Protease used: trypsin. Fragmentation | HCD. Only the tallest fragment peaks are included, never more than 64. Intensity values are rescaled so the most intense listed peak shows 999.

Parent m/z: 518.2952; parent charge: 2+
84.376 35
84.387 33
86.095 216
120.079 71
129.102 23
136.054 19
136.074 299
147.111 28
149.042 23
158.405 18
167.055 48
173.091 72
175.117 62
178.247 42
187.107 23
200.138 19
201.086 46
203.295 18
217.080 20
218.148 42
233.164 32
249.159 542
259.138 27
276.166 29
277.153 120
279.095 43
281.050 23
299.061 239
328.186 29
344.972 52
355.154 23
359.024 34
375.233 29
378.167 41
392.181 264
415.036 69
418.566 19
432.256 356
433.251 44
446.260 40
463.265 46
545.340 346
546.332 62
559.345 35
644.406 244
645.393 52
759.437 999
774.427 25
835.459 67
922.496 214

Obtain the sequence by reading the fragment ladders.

The precursor ion at m/z 518.2952 carries charge 2+, so its neutral mass is 1034.576 Da.

Stepping through the y ions from the C-terminus, beginning from water plus a proton (19.018):
y1 175.117: +156.099 = R
y2 276.166: +101.049 = T
y3 375.233: +99.067 = V
y4 432.256: +57.023 = G
y5 545.340: +113.084 = L/I
y6 644.406: +99.066 = V
y7 759.437: +115.031 = D
y8 922.496: +163.059 = Y
Step from the final y ion to the whole peptide (MH+): 113.09 = L/I

We read the b series from the N-terminus, starting from a proton (1.007):
b2 277.153: +276.146 = a gap (could be L/I + Y, in either order)
b3 392.181: +115.028 = D

The peptide comes out as LYDVLGVTR, calculated mass 1034.576 Da. Telling L from I takes more than these masses.

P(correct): 0.99
Annotation:
| m/z | ion |
|---|---|
| 175.117 | y1 +R |
| 276.166 | y2 +T |
| 375.233 | y3 +V |
| 432.256 | y4 +G |
| 545.340 | y5 +L |
| 644.406 | y6 +V |
| 759.437 | y7 +D |
| 922.496 | y8 +Y |
| 277.153 | b2 +LY |
| 392.181 | b3 +D |
| 259.138 | y2-NH3 |
| 249.159 | a2 |
| 279.095 | internal-YD |
| 328.186 | internal-DVL |
| 378.167 | internal-YDV |
| 86.095 | imm(L/I) |
| 136.074 | imm(Y) |